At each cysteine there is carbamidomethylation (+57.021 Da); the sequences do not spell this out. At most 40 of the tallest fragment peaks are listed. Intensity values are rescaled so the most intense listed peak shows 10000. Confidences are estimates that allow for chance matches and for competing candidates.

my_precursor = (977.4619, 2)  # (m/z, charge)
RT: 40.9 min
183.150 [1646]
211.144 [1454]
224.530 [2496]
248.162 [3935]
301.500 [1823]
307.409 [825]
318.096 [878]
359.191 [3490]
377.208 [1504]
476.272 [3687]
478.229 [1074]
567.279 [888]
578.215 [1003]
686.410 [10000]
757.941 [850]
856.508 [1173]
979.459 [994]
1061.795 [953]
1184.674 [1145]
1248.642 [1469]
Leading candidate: LSDDM[+15.9949]GAGSM[+15.9949]TGLPIVETK
How sure: 90%
Mods: oxidation on M5 and oxidation on M10
Monoisotopic mass: 1952.9071 Da
Error: +1.1 ppm
Species: Streptomyces peucetius
Order taken from the database: L1-M5, G6-A7, G8-T11, G12-L13, P14-I15, T18-K19
Peak assignments: 183.150 LP-CO internal, 211.144 LP internal, 248.162 y2, 318.096 SDD internal, 359.191 y3-H2O, 377.208 y3, 476.272 y4, 578.215 b5, 686.410 y6, 856.508 y8, 1248.642 y12

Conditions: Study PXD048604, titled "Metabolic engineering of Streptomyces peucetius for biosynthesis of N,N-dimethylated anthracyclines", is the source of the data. Source organism: Streptomyces peucetius subsp. caesius. The industrial Streptomyces peucetius strain G001 was engineered with aclarubicin and rhodomycin pathway genes and a dnrS deletion to produce N,N-dimethylated anthracyclines. Label-free quantitative proteomics of the engineered strain MAG304, grown in E1 medium and harvested after 2, 3 or 4 days, was used to check whether the P450 DoxA is abundant enough. Digested with trypsin. These are HCD spectra acquired on Q Exactive HF.